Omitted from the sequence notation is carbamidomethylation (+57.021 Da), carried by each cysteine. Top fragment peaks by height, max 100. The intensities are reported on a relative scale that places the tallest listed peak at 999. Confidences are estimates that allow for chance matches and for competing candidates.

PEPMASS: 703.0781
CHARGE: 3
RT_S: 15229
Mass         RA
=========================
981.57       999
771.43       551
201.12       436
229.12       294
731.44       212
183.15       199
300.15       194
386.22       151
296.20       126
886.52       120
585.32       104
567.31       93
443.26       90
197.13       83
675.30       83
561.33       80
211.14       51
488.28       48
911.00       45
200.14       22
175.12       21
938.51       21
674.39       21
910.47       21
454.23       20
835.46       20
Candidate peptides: {"DLAATLPVVFVPIPAEVVTR": "90%"}
Calculated monoisotopic mass: 2106.2089 Da; Error: +1.7 ppm; Intensity explained: 84%; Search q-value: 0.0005; Organism: Pseudomonas putida; Observed mass: 2106.212 Da; Order taken from the database: D1-L2, A4-L6, P7-V11, P12-I13, A15-T19
Assigned peaks:
ion	m/z
y9	981.57
y7	771.43
a2	201.12
b2	229.12
int LP-CO	183.15
b3	300.15
y7++	386.22
int PVV	296.20
b6	585.32
b6-H2O	567.31
int PVVF	443.26
int PV	197.13
int LP	211.14
y1	175.12
y6	674.39
b5-H2O	454.23

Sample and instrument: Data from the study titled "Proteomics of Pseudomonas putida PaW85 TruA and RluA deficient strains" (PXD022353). Origin (species): Pseudomonas putida KT2440. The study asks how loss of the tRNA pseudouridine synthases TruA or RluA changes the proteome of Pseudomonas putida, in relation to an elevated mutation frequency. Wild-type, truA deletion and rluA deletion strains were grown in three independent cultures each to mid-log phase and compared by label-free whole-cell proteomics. Sample conditions: strain: PaW85 (KT2440 isogenic); material: whole cells; genotype: wild type; medium: M9 glucose + casamino acids; time: mid-log phase. Proteins were digested with trypsin. The peptides were measured on LTQ Orbitrap XL.